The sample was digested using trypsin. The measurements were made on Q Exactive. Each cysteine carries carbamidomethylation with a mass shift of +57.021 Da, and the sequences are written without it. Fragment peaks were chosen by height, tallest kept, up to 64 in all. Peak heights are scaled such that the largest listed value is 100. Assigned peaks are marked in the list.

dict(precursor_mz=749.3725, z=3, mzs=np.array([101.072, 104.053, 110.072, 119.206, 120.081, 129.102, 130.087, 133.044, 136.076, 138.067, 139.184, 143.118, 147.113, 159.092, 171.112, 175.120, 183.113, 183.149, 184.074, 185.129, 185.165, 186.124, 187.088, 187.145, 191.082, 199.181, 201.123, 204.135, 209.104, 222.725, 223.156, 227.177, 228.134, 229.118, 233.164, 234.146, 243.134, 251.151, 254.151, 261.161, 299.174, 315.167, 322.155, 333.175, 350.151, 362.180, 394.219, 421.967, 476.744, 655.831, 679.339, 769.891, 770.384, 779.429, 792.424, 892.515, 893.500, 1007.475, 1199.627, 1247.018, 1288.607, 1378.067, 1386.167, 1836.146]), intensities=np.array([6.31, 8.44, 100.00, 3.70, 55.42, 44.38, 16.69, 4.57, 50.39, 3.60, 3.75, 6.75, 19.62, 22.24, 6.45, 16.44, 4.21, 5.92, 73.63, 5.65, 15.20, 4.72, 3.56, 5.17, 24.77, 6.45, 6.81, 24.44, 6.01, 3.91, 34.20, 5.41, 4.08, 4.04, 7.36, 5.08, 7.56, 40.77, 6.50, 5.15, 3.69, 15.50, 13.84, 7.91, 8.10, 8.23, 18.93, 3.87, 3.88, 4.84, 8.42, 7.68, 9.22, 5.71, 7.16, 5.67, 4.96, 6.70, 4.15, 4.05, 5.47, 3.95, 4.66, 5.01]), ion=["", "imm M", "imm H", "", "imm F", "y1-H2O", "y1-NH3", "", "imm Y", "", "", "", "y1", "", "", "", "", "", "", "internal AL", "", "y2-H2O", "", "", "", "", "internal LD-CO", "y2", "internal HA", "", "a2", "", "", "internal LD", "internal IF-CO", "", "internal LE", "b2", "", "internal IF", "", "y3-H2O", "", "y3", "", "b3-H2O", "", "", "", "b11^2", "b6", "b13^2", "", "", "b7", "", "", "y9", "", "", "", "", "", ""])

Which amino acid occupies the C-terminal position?
Lysine, i.e. K.

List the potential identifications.
1. HLEALDIFYHAIDMMLEGK - high, 99%

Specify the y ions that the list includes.
y1, y2, y3 and y9.

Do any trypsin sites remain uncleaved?
No site was missed.

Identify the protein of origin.
S-adenosyl-L-methionine-dependent methyltransferase (NCU06478, Q7RYJ6), residues 99 to 117.